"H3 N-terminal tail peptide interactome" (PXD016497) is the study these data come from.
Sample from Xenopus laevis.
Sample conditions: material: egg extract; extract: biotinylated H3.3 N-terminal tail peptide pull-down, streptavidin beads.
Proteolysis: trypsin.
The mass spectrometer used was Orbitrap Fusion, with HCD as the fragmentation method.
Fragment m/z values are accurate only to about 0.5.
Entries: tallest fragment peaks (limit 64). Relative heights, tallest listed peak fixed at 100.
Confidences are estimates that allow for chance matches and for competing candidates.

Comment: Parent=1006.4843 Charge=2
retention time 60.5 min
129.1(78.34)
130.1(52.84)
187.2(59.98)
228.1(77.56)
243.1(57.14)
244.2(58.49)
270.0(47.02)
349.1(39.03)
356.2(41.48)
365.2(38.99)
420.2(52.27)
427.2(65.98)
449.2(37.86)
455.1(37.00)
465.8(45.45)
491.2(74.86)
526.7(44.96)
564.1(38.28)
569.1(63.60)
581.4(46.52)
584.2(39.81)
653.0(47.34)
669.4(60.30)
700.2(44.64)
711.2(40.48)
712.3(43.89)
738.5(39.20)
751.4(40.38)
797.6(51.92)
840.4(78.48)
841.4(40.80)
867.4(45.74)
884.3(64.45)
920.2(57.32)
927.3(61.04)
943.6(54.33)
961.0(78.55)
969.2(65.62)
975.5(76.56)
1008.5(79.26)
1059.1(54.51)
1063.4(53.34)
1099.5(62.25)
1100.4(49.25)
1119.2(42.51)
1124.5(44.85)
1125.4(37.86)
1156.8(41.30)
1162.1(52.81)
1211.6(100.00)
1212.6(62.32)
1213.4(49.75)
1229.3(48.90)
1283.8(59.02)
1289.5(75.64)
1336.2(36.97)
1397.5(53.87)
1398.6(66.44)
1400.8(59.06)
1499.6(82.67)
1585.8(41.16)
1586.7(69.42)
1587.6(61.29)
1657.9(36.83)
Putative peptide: LNQASTWLEEEGYAATTK (99%)
Mods: none
Calculated monoisotopic mass: 2010.9535 Da
Error: +0.3 ppm
Explained intensity: 24%
Bond coverage: 10 of 17
From protein: Hypoxia up-regulated protein 1 (hyou1.L, A0A1L8FLI2)
Taxon: Xenopus laevis
Order not fixed by the main ion series: L1-N2, S5-T6, L8-E10, G12-Y13, T16-K18
Assigned peaks: 1211.6 y11, 840.4 y8, 129.1 y1-H2O, 228.1 b2, 491.2 y5, 427.2 b4, 1212.6 y11 isotope, 1397.5 y12, 420.2 y4, 356.2 b3, 1585.8 y14, 841.4 y8 isotope, 711.2 y7, 349.1 y3